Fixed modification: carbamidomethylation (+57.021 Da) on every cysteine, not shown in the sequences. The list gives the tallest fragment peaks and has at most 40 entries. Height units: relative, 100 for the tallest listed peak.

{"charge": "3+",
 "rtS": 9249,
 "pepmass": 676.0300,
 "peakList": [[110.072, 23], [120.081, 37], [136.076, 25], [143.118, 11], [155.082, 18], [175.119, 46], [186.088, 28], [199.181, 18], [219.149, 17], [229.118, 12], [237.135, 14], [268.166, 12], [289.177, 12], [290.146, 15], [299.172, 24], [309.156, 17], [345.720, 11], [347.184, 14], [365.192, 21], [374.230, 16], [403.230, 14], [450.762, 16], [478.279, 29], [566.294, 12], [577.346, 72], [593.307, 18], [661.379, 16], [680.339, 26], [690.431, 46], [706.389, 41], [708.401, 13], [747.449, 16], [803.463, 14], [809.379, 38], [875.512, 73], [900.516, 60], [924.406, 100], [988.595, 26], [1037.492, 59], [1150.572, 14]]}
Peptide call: HVQLVLGQLIDENYLDR isolated at M+1
Confidence in the match: 0.90
Modifications: none | Molecular formula: C90H145N25O28 | Bond coverage: 15 of 16 | Source protein: E3 UFM1-protein ligase 1 (UFL1, O94874) | Protein positions: 106-122 | Precursor neutral mass: 2025.068 Da (M+1 peak) | Residues the ladder does not order: H1-V2
Labelled peaks: 924.41 (y7); 875.51 (b8); 577.35 (b5); 1037.49 (y8); 690.43 (b6); 175.12 (y1); 809.38 (y6); 478.28 (b4); 186.09 (GQ internal); 988.60 (b9); 680.34 (y5); 136.08 (immonium Y); 299.17 (LGQ internal); 110.07 (immonium H); 365.19 (b3); 747.45 (b7); 374.23 (b7 2+); 290.15 (y2); 347.18 (b3-H2O); 403.23 (y3); 237.14 (b2); 1150.57 (y9); 229.12 (ID internal); 289.18 (b5 2+); 566.29 (y4); 345.72 (b6 2+)

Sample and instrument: The analysed material came from Homo sapiens. Sample conditions: material: prostate tissue, formalin-fixed paraffin-embedded; method: Super-SILAC spike-in standard, SAX fractionation, Q Exactive; extract: whole cell protein extract, FASP digest. The protein sample was treated with trypsin for digestion. Peptide fragmentation: HCD.